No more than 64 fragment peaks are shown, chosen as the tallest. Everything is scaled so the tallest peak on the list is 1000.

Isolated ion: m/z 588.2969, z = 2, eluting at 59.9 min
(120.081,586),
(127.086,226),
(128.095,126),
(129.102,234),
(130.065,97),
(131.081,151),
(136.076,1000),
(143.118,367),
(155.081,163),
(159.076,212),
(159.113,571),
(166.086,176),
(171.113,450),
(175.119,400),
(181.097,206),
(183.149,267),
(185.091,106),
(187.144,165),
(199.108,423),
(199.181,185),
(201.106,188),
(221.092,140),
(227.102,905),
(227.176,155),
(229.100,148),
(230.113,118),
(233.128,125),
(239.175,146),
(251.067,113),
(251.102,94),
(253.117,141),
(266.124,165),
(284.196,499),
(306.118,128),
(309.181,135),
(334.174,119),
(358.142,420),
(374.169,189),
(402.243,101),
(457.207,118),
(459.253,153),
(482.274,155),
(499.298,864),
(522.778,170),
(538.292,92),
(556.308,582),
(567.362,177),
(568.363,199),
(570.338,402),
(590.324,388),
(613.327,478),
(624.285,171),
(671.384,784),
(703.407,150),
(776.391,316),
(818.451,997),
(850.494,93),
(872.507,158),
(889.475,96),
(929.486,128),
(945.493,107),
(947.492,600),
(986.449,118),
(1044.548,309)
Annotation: {"120.081": "imm F", "175.119": "y1", "201.106": "a2", "229.100": "b2", "358.142": "b3", "374.169": "internal-PEF", "402.243": "y4", "482.274": "y5-NH3", "499.298": "y5", "522.778": "y10 2+", "570.338": "y6", "671.384": "y7", "818.451": "y8", "929.486": "y9-H2O", "947.492": "y9", "1044.548": "y10"}
First choice: MPEFTAPGIGR (prob. 99%)
Mods: none
Elemental formula: C52H82N14O15S
Monoisotopic mass: 1174.5805 Da
Bond coverage: 8 of 10
Organism: Echinicola pacifica
Precursor neutral mass: 1174.579 Da
Order taken from the database: G8-G10

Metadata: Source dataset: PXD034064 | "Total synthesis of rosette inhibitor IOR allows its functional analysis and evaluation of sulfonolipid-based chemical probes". Proteins were proteolysed with trypsin.